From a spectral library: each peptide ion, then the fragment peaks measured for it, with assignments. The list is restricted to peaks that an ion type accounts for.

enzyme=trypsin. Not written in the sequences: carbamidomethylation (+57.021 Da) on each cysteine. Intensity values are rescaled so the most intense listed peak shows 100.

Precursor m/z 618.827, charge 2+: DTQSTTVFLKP
86.096: 29 "Imm-L/I"; 88.039: 11 "a1"; 101.071: 78 "Imm-Q"; 116.070: 100 "y1"; 120.081: 17 "Imm-F";
189.087: 45 "a2"; 199.071: 55 "b2-H2O"; 201.124: 4 "TV internal"; 212.102: 4 "TQ-H2O internal"; 216.097: 21 "QS internal";
217.082: 28 "b2"; 226.155: 5 "y2-H2O"; 227.138: 4 "y2-NH3"; 230.114: 6 "TQ internal"; 242.186: 26 "LK internal";
244.165: 60 "y2"; 247.144: 5 "VF internal"; 327.128: 14 "b3-H2O"; 345.139: 5 "b3"; 348.191: 13 "TVF internal";
389.201: 9 "STTV internal"; 389.254: 9 "FLK internal"; 414.162: 4 "b4-H2O"; 504.317: 12 "y4"; 616.259: 4 "b6-H2O";
892.505: 15 "y8"
Posterior probability: 99%

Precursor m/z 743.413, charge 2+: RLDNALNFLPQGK
120.081: 28 "Imm-F"; 129.102: 17 "y1-H2O"; 130.086: 7 "y1-NH3"; 147.113: 8 "y1"; 186.123: 4 "y2-H2O";
198.124: 6 "PQ-CO internal"; 204.134: 35 "y2"; 226.119: 32 "PQ internal"; 283.140: 12 "PQG internal"; 315.167: 10 "y3-NH3";
332.192: 7 "y3"; 385.218: 15 "b3"; 411.235: 10 "y4-H2O"; 412.222: 8 "y4-NH3"; 429.246: 100 "y4";
542.326: 7 "y5"; 570.304: 6 "b5"; 683.379: 6 "b6"; 797.434: 15 "b7"; 916.496: 15 "a8";
944.495: 34 "b8"; 1057.579: 76 "b9"; 1282.671: 7 "b11"; 1283.666: 8 "b11 13C"
Posterior probability: 99%

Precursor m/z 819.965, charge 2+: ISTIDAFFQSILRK
86.098: 33 "Imm-L/I"; 416.297: 24 "y3"; 616.403: 34 "y5"; 744.476: 32 "y6"; 763.421: 32 "y13^2+";
891.555: 50 "y7"; 1021.596: 23 "y8-NH3"; 1038.617: 100 "y8"; 1109.646: 79 "y9"; 1224.667: 41 "y10";
1337.778: 33 "y11"; 1438.811: 24 "y12"
Posterior probability: 99%

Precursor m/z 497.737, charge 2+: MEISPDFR
70.065: 14 "Imm-P"; 86.096: 62 "Imm-L/I"; 102.055: 2 "Imm-E"; 104.053: 78 "Imm-M"; 120.081: 5 "Imm-F";
158.092: 2 "y1-NH3"; 173.128: 3 "IS-CO internal"; 175.119: 12 "y1"; 201.123: 5 "IS internal"; 213.086: 2 "PD internal";
233.095: 57 "a2"; 261.090: 67 "b2"; 305.161: 6 "y2-NH3"; 322.187: 100 "y2"; 374.175: 5 "b3";
437.212: 3 "y3"; 517.240: 5 "y4-NH3"; 534.268: 19 "y4"; 621.299: 37 "y5"; 734.383: 42 "y6";
863.431: 9 "y7"
Posterior probability: 99%

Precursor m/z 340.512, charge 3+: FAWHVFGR
72.081: 5 "Imm-V"; 110.071: 19 "Imm-H"; 120.081: 100 "Imm-F"; 158.092: 2 "y1-NH3"; 159.092: 3 "Imm-W";
175.118: 2 "y1"; 191.119: 2 "a2"; 209.140: 5 "HV-CO internal"; 237.134: 5 "HV internal"; 324.145: 2 "WH internal";
379.208: 17 "y3"; 478.276: 13 "y4"; 615.333: 6 "y5"
Posterior probability: 95%